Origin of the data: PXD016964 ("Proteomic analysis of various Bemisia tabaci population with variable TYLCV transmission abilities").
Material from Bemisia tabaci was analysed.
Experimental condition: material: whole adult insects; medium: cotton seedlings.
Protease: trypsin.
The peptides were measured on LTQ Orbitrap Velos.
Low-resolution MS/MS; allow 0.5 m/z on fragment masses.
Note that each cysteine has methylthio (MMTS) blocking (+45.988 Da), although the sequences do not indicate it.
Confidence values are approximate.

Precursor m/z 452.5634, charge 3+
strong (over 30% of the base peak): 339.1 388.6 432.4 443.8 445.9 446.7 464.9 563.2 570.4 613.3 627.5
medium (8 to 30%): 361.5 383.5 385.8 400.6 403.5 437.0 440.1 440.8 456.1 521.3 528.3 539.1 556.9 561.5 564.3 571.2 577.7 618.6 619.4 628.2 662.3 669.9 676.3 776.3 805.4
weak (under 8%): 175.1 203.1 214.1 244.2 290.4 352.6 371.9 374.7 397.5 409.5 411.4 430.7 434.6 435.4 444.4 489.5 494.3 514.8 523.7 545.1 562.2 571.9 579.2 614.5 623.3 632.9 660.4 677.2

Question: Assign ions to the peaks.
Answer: y1 175.1; b7²⁺ 397.5; y7²⁺ 400.6; y4 432.4; precursor-H2O³⁺ 446.7; y8²⁺ 464.9; y9²⁺ 521.3; y10²⁺ 556.9; y5 563.2; y5 M+1 564.3; y6 662.3; b6-H2O 676.3; b6-H2O M+1 677.2

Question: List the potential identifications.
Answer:
* QDALEHVMAVSR (confident)

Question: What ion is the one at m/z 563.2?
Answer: The identity of the m/z 563.2 peak is y5: the last 5 residues (MAVSR), charge 1+.

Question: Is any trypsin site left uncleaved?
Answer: No missed sites.

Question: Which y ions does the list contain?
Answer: y1, y4, y5, y6, y7, y8, y9 and y10.